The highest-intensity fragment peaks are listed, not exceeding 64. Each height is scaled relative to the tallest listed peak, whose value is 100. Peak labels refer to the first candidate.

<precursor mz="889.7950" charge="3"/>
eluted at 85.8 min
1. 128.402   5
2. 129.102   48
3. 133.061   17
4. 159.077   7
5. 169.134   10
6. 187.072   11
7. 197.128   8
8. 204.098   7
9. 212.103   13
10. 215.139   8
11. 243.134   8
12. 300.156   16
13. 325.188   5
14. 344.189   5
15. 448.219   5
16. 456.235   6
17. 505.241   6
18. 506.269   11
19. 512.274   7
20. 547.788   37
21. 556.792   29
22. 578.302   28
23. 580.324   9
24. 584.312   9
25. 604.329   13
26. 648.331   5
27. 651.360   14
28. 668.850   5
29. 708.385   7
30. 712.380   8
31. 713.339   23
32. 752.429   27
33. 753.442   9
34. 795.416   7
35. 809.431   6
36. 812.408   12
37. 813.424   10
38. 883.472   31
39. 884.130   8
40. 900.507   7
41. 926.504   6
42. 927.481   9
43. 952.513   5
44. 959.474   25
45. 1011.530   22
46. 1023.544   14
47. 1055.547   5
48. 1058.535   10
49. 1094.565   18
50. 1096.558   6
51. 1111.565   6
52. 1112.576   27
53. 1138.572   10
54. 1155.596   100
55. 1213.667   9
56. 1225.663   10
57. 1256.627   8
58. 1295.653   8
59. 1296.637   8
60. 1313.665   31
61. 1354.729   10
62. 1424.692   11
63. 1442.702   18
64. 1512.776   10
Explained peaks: 133.061 = y1+; 159.077 = a2+; 169.134 = internal PV-CO; 187.072 = b2+; 197.128 = internal PV; 204.098 = y2+; 212.103 = internal PN; 215.139 = internal TL; 243.134 = internal LE; 300.156 = b3+; 325.188 = internal PNL; 448.219 = y4+; 505.241 = y5+; 506.269 = b9++; 547.788 = b10-H2O++; 556.792 = b10++; 578.302 = y11++; 580.324 = internal PVFVH; 604.329 = b11-H2O++; 648.331 = y13-H2O++; 651.360 = internal PVFVHA; 668.850 = b12-H2O++; 713.339 = y7+; 752.429 = b7+; 812.408 = y8+; 883.472 = b8+; 959.474 = y9+; 1011.530 = b9+; 1058.535 = y10+; 1094.565 = b10-H2O+; 1111.565 = y21-H2O++; 1112.576 = b10+; 1138.572 = y11-NH3+; 1155.596 = y11+; 1225.663 = b11+; 1295.653 = y13-H2O+; 1296.637 = y13-NH3+; 1313.665 = y13+; 1424.692 = y14-H2O+; 1442.702 = y14+; 1512.776 = b14+
Ranked matches:
  DAIKPNLMQTLEGTPVFVHAGPFAN - near certain, 99%
Modifications: none | Chemical formula: C121H187N31O35S | Theoretical neutral mass: 2666.3527 Da | Precursor error: +3.9 ppm | Intensity explained: 76% | Bonds covered: 17 of 24 | Neutral mass: 2666.363 Da | Peptide ends: one end was not made by the enzyme | Residues whose order the peaks leave open: D1-A2, K4-L7, G13-T14, H19-A20, P22-F23

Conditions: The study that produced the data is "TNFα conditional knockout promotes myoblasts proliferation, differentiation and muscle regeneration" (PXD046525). The sample was taken from Mus musculus. Conditions of this sample: material: primary myoblasts; genotype: floxed control (Tnf flox); time: 2 days differentiation; extract: nuclear protein fraction. Proteolytic enzyme: trypsin. Instrument = Orbitrap Exploris 480; fragmentation = HCD.